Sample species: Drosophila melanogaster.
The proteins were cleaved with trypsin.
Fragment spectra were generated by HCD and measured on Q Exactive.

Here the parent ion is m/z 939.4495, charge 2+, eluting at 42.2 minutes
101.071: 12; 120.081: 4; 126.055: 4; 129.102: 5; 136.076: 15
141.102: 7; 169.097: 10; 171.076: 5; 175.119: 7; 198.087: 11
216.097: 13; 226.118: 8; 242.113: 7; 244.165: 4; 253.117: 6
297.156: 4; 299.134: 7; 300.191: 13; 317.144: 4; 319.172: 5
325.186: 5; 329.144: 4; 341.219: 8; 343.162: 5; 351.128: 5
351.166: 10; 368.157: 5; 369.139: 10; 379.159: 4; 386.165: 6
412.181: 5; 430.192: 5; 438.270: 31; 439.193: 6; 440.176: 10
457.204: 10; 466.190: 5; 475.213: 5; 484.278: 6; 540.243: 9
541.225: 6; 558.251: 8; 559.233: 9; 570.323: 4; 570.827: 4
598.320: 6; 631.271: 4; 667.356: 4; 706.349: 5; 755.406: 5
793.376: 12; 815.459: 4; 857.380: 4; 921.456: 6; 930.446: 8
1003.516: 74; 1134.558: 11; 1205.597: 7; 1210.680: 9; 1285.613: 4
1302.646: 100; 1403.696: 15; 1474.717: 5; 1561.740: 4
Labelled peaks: 175.119: y1 +R, 319.172: y3 +GS, 706.349: y7, 793.376: y8 +S, 1003.516: y10 +PI, 1134.558: y11 +M, 1205.597: y12 +A, 1302.646: y13 +P, 1403.696: y14 +T, 1474.717: y15 +A, 1561.740: y16 +S, 216.097: b2 +QS, 317.144: b3 +T, 475.213: b5 +SA, 1285.613: y13-NH3, 198.087: b2-H2O, 299.134: b3-H2O, 386.165: b4-H2O, 457.204: b5-H2O, 558.251: b6-H2O, 559.233: b6-NH3, 857.380: b9-H2O, 101.071: a1, 930.446: parent-H2O^2, 141.102: internal PA-CO, 169.097: internal PA
Leading candidate: QSTSATPAMPISSSNVGSR - 90%
Calculated mass: 1876.8949 Da
Cleavages seen: 12 of 18
Precursor neutral mass: 1876.884 Da
Stretches of unproven order: Q1-S2, P10-I11, S13-V16, G17-S18